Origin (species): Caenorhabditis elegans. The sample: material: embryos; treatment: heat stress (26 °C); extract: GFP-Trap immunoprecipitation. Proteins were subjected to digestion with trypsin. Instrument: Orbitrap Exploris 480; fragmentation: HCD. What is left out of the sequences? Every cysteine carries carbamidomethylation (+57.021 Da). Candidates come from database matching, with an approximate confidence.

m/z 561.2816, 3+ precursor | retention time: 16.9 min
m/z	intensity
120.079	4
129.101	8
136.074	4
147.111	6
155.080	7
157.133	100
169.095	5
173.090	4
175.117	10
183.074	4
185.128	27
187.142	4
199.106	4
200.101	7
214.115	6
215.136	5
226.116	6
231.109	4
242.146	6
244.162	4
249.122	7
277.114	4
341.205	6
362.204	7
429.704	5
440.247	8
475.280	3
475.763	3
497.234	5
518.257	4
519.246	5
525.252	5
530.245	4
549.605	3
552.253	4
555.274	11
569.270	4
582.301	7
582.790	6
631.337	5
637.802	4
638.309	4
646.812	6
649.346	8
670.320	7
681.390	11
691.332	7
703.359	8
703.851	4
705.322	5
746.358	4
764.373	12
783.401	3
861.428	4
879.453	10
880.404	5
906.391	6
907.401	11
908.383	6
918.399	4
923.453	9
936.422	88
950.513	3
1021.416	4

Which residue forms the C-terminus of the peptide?
Arginine (R)

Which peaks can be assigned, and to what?
175.117 is y1, 569.270 is y4, 670.320 is y5, 783.401 is y6, 582.301 is y9^2, 646.812 is y10^2, 703.359 is y11^2, 277.114 is b2, 519.246 is b4, 552.253 is y4-NH3, 637.802 is y10-H2O^2, 638.309 is y10-NH3^2, 249.122 is a2, 362.204 is a3, 555.274 is p-H2O^3, 120.079 is immonium F

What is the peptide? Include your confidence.
EFIEHDKLTQEHR - near certain

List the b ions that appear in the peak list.
b2 and b4.

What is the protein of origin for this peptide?
CCR4-NOT transcription complex subunit 11 (ntl-11, Q9NA34), residues 478 to 490.

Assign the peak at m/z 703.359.
Assignment for m/z 703.359: y11^2, i.e. the last 11 residues (IEHDKLTQEHR), charge 2+.

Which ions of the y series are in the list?
y1, y4, y5, y6, y9, y10 and y11.